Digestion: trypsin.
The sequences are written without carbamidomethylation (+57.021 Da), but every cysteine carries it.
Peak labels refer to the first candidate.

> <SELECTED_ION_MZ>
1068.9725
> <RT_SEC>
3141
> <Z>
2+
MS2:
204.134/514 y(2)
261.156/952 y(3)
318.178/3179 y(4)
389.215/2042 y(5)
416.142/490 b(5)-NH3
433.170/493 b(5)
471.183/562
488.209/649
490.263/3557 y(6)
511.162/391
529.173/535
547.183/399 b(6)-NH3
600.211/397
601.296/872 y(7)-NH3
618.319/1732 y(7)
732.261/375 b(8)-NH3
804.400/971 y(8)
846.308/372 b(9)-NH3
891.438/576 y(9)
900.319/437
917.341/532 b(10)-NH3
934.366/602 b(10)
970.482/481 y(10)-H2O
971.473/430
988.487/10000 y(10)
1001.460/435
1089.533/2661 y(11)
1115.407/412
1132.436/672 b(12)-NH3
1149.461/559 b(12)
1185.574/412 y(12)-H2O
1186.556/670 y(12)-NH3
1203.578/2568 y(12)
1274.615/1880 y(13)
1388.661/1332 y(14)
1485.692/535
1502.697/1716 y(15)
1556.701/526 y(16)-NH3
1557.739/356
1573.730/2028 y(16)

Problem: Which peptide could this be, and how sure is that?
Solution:
* SSSNGMANNANTPSWQTAGGGK: 0.99